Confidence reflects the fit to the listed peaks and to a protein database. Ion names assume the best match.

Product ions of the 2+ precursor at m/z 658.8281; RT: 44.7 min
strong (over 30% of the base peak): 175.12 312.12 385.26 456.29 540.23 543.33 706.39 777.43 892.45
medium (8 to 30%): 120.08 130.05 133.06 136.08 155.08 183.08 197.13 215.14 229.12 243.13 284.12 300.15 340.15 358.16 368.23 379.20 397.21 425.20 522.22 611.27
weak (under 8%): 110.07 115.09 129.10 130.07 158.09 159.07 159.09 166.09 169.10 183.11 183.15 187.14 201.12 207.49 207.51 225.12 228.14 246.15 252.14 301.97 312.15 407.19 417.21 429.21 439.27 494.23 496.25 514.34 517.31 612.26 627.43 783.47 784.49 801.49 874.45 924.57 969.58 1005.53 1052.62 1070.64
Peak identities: 543.33 = y5, 706.39 = y6, 892.45 = y8, 777.43 = y7, 385.26 = y3, 312.12 = b3, 540.23 = b5, 456.29 = y4, 175.12 = y1, 425.20 = b4, 368.23 = y3-NH3, 183.08 = b2, 397.21 = a4, 136.08 = Y immonium, 340.15 = internal ELD-H2O, 358.16 = internal ELD, 300.15 = internal LDA, 611.27 = b6, 229.12 = internal LD, 243.13 = internal EL, 284.12 = a3, 215.14 = internal EL-CO, 522.22 = b5-H2O, 155.08 = a2, 225.12 = internal EL-H2O, 1005.53 = y9, 407.19 = b4-H2O, 874.45 = y8-H2O, 201.12 = internal LD-CO, 169.10 = internal AP, 158.09 = y1-NH3
Interpretation: [Gln->pyro-Glu]-QAELDAYSAPIR
Probability correct: 99%
Close rivals: n/a
Mods: cyclisation to pyroglutamate on the N-terminus; Formula: C58H89N15O20; Calculated mass: 1315.6408 Da; Explained intensity: 79%; Bond coverage: 9 of 11; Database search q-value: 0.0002; Measured neutral mass: 1315.642 Da

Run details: Proteins were digested with trypsin. The instrument in this experiment was Q Exactive; ions were fragmented by HCD.